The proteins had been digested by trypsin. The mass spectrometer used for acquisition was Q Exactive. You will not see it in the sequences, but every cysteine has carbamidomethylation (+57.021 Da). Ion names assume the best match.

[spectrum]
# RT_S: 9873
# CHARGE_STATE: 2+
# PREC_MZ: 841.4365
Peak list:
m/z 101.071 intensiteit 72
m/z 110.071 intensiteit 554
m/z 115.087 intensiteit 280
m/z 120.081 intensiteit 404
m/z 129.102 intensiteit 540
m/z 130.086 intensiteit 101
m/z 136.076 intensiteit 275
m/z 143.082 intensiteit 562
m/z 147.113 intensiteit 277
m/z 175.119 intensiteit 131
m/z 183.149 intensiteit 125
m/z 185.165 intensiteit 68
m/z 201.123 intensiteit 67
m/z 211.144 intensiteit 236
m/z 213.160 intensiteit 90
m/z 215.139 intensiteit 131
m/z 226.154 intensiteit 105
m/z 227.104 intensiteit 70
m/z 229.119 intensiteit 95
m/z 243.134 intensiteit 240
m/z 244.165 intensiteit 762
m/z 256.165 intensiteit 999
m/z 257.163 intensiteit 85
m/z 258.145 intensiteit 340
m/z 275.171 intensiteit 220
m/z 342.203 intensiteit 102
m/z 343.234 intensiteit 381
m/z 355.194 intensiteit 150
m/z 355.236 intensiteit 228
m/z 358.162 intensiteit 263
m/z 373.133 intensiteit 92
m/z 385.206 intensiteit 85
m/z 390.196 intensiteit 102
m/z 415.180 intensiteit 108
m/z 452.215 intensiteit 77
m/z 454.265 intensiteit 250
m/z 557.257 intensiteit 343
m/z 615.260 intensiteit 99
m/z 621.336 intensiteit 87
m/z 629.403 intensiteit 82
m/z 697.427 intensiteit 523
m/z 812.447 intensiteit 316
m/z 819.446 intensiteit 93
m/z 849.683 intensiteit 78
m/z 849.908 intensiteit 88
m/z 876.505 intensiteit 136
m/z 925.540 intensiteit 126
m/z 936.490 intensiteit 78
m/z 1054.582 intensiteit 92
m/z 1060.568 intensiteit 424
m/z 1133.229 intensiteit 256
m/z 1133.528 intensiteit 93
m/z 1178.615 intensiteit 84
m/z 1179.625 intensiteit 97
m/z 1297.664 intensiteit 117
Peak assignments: 147.113 y1 +K, 244.165 y2 +P, 343.234 y3 +V, 697.427 y7, 812.447 y8 +D, 925.540 y9 +L, 1054.582 y10 +E, 1297.664 y13 +DGA, 143.082 b1 +[Carbamyl]-V, 256.165 b2 +L, 385.206 b3 +E, 557.257 b5 +DG, 129.102 y1-18, 130.086 y1-17, 226.154 y2-18, 454.265 y9-18^2+, 115.087 a1, 201.123 LD-28 internal, 215.139 LE-28 internal, 229.119 LD internal, 243.134 LE internal, 258.145 ASV internal, 358.162 LED internal, 373.133 EDGA internal, 415.180 LEDG internal
Candidate sequences:
1. [Carbamyl]-VLEDGAELDPASVVPK (prob. 90%)
Elemental formula: C73H120N18O27; Monoisotopic mass: 1680.8570 Da; Matched intensity: 61%; Backbone bonds with an ion: 11 of 15; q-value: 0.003; Precursor neutral mass: 1680.858 Da